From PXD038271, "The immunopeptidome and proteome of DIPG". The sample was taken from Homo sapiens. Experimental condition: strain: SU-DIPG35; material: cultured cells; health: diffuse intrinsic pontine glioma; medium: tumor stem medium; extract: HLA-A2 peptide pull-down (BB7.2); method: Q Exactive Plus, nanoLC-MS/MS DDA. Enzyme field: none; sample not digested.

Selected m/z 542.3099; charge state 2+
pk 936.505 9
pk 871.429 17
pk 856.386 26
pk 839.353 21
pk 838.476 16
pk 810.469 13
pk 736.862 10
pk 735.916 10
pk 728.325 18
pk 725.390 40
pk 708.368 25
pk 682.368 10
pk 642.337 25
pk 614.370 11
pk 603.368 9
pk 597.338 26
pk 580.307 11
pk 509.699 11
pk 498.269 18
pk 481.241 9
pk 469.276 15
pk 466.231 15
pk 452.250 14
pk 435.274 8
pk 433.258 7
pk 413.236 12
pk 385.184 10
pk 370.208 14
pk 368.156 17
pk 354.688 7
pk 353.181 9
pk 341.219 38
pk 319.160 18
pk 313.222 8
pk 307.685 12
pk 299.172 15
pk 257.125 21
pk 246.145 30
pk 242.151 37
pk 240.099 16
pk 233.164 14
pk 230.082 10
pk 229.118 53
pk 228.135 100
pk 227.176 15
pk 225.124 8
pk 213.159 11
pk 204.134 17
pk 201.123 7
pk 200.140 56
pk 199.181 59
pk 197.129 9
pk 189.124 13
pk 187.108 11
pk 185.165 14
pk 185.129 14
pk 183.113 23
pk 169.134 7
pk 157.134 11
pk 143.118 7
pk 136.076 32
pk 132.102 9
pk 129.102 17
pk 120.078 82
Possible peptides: {"NLLQQQIQV": "99%"}
Mods: none
Calculated monoisotopic mass: 1082.6084 Da
Explained intensity: 38%
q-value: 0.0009
Ions assigned: 200.14 is a_2, 228.14 is b_2, 229.12 is y_2-17, 246.15 is y_2, 313.22 is a_3, 341.22 is b_3, 370.21 is int(LQQ), 385.18 is int(QQQ), 452.25 is b_4-17, 469.28 is b_4, 498.27 is int(LQQQ), 580.31 is b_5-17, 597.34 is b_5, 708.37 is b_6-17, 725.39 is b_6, 838.48 is b_7